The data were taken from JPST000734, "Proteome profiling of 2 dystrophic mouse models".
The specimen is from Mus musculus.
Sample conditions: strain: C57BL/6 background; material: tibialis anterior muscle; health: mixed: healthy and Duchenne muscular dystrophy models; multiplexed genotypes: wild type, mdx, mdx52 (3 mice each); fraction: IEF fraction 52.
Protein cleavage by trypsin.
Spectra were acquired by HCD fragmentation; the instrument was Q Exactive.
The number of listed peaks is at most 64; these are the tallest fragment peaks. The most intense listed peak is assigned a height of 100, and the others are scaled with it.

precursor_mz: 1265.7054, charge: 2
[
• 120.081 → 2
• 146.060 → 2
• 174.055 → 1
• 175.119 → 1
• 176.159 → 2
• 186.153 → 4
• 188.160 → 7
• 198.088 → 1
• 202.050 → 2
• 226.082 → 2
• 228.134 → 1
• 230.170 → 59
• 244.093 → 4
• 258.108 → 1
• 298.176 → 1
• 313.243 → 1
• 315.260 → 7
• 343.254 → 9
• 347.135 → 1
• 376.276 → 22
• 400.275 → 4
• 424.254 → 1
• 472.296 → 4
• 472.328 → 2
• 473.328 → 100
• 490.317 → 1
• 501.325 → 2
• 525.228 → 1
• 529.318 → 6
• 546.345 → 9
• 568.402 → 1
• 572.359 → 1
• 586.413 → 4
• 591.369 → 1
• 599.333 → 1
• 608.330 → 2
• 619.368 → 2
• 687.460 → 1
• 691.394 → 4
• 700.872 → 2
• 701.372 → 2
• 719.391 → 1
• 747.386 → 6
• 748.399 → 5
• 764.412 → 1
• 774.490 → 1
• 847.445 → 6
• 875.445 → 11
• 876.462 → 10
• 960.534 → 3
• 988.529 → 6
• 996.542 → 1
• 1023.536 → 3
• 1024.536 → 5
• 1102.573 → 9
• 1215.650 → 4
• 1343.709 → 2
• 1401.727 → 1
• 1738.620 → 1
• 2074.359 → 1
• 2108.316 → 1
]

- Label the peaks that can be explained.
  376.276 y1 +K(tmt) | 473.328 y2 +P | 586.413 y3 +I | 687.460 y4 +T | 774.490 y5 +S | 343.254 b1 +(tmt)-L | 400.275 b2 +G | 529.318 b3 +E | 747.386 b4 +W(diox) | 875.445 b5 +Q | 988.529 b6 +L | 1102.573 b7 +N | 1215.650 b8 +L | 1343.709 b9 +Q | 568.402 y3-H2O | 315.260 a1 | 501.325 a3 | 719.391 a4 | 847.445 a5 | 960.534 a6 | 226.082 int(NE-H2O) | 228.134 int(LN) | 244.093 int(NE) | 347.135 int(W(diox)Q) | 230.170 cleaved tag

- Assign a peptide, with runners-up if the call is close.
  {"(tmt)-LGEW(diox)QLNLQGINESTIPK(tmt)": 0.90}

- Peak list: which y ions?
  y1, y2, y3, y4 and y5.

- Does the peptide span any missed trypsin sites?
  No, none.

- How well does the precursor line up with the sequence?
  m/z (calc) = 1265.6995; error = +4.7 ppm.

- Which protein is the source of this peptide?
  Serine/threonine-protein kinase mTOR (Mtor, Q9JLN9), residues 1754 to 1771.